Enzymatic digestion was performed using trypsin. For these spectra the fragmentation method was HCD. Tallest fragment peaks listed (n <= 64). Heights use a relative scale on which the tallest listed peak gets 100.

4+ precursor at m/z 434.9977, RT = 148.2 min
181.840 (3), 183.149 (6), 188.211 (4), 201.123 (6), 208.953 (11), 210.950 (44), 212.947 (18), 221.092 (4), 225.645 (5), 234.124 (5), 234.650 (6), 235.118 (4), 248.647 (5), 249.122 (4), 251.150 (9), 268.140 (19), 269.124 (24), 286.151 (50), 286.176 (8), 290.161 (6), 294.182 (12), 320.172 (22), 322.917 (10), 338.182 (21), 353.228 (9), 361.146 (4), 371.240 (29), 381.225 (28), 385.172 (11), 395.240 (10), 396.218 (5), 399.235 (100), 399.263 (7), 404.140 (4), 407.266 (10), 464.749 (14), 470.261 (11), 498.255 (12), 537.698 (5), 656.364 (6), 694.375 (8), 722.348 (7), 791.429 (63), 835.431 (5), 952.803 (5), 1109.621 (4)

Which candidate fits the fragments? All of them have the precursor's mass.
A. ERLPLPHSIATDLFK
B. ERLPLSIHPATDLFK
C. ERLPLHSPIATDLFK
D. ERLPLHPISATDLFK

Option B. Series b and y, matched ions: 6 for A, 9 for B, 6 for C and 6 for D.

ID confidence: firm
Peak identities:
- y2, 294.182
- y3, 407.266
- y6, 694.375
- y7, 791.429
- y7^2, 396.218
- y8^2, 464.749
- b2, 286.151
- b3, 399.235
- b4^2, 248.647
- b2-H2O, 268.140
- b2-NH3, 269.124
- b3-H2O, 381.225
- a3, 371.240
- int LS, 201.123
- int HP, 235.118
- int IH, 251.150
- int SIH-H2O, 320.172
- int SIH, 338.182
- int PATD, 385.172
- int PATDL, 498.255